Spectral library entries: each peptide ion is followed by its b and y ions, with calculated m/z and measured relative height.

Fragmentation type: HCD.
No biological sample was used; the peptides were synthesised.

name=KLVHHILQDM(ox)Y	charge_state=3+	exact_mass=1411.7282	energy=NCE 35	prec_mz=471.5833
# m/z;Abundance %;assignment
182.081;62;y1+
239.660;1;b4++
242.186;5;b2+
308.190;15;b5++
329.117;5;y2+
341.255;6;b3+
364.732;20;b6++
421.274;30;b7++
478.314;23;b4+
485.303;24;b8++
542.817;100;b9++
615.373;17;b5+
616.334;8;b10++
728.457;13;b6+
841.541;9;b7+
1084.626;2;b9+

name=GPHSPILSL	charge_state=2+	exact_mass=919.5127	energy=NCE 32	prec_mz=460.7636
# m/z;Abundance %;assignment
110.071;5;imm(H)
132.102;51;y1+
219.134;100;y2+
238.616;2;b5++
292.140;13;b3+
295.158;3;b6++
332.218;3;y3+
351.700;1;b7++
379.172;34;b4+
395.216;2;b8++
476.225;6;b5+
589.309;30;b6+
702.393;21;b7+
789.425;9;b8+

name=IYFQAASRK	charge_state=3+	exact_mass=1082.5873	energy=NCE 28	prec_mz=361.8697
# m/z;Abundance %;assignment
147.113;60;y1+
231.145;3;y4++
277.155;6;b2+
330.693;7;y6++
390.246;18;y3+
404.227;36;y7++
461.283;41;y4+
485.759;21;y8++
532.320;100;y5+
660.379;73;y6+
807.447;14;y7+

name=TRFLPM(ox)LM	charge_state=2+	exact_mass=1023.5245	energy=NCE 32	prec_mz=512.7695
# m/z;Abundance %;assignment
150.058;17;y1+
258.156;10;b2+
259.658;1;b4++
263.142;9;y2+
308.184;35;b5++
381.702;9;b6++
405.224;14;b3+
410.178;6;y3+
507.231;30;y4+
518.309;100;b4+
615.361;6;b5+
762.397;43;b6+
875.481;9;b7+

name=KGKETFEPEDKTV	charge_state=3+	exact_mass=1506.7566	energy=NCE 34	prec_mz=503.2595
# m/z;Abundance %;assignment
118.086;12;y1+
186.124;7;b2+
219.134;22;y2+
222.134;2;b4++
314.219;6;b3+
344.679;100;y6++
346.192;9;b6++
347.229;12;y3+
410.714;17;b7++
443.261;5;b4+
459.240;5;b8++
462.256;17;y4+
523.761;2;b9++
544.309;8;b5+
581.275;5;b10++
591.298;11;y5+
645.322;3;b11++
688.351;61;y6+
690.338;3;y12++
691.377;9;b6+
695.846;3;b12++
817.394;2;y7+
820.420;20;b7+
1046.515;2;b9+
1161.542;2;b10+

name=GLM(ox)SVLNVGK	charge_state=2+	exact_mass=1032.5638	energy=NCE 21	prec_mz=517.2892
# m/z;Abundance %;assignment
147.113;2;y1+
171.113;14;b2+
204.134;16;y2+
303.203;6;y3+
318.148;29;b3+
405.180;5;b4+
417.246;16;y4+
432.236;100;y8++
488.778;5;y9++
504.249;14;b5+
530.330;55;y5+
617.333;6;b6+
629.398;12;y6+
716.430;71;y7+
731.376;2;b7+
830.444;7;b8+
863.466;35;y8+

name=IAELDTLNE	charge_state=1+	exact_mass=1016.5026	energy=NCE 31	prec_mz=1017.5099
# m/z;Abundance %;assignment
185.128;43;b2+
262.103;29;y2+
314.171;100;b3+
375.187;6;y3+
427.255;24;b4+
476.235;4;y4+
542.282;19;b5+
643.330;47;b6+
756.414;9;b7+

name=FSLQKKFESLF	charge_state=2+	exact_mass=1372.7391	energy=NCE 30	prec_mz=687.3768
# m/z;Abundance %;assignment
166.086;65;y1+
235.108;95;b2+
279.170;48;y2+
348.192;12;b3+
366.202;9;y3+
440.258;6;b7++
476.250;25;b4+
504.779;34;b8++
513.785;16;y8++
548.295;35;b9++
570.327;51;y9++
604.345;7;b5+
604.837;100;b10++
613.843;91;y10++
732.440;17;b6+
770.408;30;y6+
879.509;16;b7+
898.503;52;y7+
1008.551;43;b8+
1026.562;28;y8+
1095.583;21;b9+
1139.646;14;y9+
1208.667;8;b10+
1226.678;9;y10+

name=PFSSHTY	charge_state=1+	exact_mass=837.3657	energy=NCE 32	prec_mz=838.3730
# m/z;Abundance %;assignment
245.128;20;b2+
283.129;14;y2+
332.160;25;b3+
419.193;20;b4+
420.188;75;y3+
507.220;19;y4+
556.251;100;b5+
594.252;40;y5+
657.299;42;b6+
741.320;14;y6+

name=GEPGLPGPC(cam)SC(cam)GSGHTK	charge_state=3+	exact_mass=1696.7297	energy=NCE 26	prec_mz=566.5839
# m/z;Abundance %;assignment
187.071;10;b2+
454.230;9;b5+
545.724;5;y10++
574.235;4;y11++
586.294;5;y6+
622.761;100;y12++
679.303;6;y13++
707.814;4;y14++
746.325;1;y7+
756.340;63;y15++
833.357;4;y8+
1244.515;3;y12+

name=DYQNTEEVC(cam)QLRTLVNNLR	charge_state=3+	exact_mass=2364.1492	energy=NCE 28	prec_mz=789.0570
# m/z;Abundance %;assignment
175.119;3;y1+
279.098;23;b2+
407.156;14;b3+
493.299;6;y8++
516.289;3;y4+
521.199;6;b4+
549.841;4;y9++
613.870;8;y10++
615.357;7;y5+
622.247;8;b5+
693.885;32;y11++
743.420;30;y12++
807.941;47;y13++
829.489;4;y7+
872.462;55;y14++
922.986;57;y15++
980.007;100;y16++
1044.037;27;y17++